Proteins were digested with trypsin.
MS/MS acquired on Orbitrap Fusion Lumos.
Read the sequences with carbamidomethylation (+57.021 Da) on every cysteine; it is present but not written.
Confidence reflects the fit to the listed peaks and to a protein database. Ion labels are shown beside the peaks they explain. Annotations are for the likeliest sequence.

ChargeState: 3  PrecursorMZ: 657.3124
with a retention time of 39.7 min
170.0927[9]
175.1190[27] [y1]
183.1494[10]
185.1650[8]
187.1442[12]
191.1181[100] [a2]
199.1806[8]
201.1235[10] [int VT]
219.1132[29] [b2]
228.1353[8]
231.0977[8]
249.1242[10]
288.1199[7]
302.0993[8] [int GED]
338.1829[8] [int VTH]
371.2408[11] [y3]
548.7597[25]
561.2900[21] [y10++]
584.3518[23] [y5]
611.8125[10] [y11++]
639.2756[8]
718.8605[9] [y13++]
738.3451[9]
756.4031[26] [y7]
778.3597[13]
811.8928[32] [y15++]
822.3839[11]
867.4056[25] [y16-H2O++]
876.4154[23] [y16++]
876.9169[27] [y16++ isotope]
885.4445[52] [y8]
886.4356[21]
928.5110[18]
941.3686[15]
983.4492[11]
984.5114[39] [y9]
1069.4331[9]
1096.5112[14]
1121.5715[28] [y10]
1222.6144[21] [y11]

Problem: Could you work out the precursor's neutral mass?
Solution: Mass (neutral) 1968.915 Da, computed as (m/z − 1.00728) × 3.

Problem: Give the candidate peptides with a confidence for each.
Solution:
- AFEGEDVTHVEGDVNPVR - very strong, 99%

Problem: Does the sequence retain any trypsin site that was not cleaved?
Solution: None were missed.

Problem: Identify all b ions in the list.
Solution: b2.